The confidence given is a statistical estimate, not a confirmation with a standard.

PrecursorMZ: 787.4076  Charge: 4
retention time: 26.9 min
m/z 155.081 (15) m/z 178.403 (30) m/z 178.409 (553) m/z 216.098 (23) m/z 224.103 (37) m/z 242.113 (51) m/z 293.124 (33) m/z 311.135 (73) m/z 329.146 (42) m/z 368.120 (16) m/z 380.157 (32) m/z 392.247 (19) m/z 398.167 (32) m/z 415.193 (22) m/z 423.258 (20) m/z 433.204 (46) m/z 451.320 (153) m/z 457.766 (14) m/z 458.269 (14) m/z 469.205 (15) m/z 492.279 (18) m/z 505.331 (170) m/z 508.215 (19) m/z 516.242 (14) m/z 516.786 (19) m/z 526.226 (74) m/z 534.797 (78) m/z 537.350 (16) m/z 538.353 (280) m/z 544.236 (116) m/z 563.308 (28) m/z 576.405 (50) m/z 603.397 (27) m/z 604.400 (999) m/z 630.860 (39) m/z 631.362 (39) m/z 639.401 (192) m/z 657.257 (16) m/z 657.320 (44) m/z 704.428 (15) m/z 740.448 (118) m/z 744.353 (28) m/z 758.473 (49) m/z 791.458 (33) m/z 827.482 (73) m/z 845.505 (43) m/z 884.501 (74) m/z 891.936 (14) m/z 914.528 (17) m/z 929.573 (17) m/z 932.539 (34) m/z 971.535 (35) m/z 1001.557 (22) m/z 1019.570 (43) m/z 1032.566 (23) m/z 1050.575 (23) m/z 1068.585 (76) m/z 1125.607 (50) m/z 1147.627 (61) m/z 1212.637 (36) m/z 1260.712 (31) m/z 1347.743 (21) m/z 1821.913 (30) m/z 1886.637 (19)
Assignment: (+304.21)-SLVPGSSSQLSGNGNSGTSGPSGSTTSK(+304.21) (confident)
Theoretical neutral mass: 3145.5984 Da | Matched intensity: 69% | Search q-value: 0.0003 | Organism: Homo sapiens | Residues the ladder does not order: P4-G5, G12-T18
Peak annotations: b3 (604.400); y2 (538.353); y3 (639.401); b2 (505.331); y1 (451.320); y4 (740.448); PGSSSQ internal (544.236); y8++ (534.797); y8 (1068.585); y6 (884.501); y5 (827.482); b9 (1147.627); PGS internal (242.113); y9 (1125.607); a3 (576.405); b5 (758.473); b8 (1019.570); b6 (845.505); PGSS internal (329.146); PGS-H2O internal (224.103); y10 (1212.637); y7 (971.535); b7 (932.539); b10 (1260.712); y9++ (563.308); y8-H2O (1050.575); SQ internal (216.098); b8-H2O (1001.557); b11 (1347.743); b1 (392.247); b7-H2O (914.528); PG internal (155.081)

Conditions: Sample from Homo sapiens. Recorded for this sample: strain: HCT116; material: cell lysate; extract: soluble fraction after 48-58 °C heat gradient; multiplexed treatments: water control, O-acetyl-ADP-ribose, ADP-ribose, nicotinamide, NAD, AMP (1 mM each). Proteins were proteolysed with trypsin. Precursors were fragmented using HCD; instrument: Orbitrap Fusion Lumos.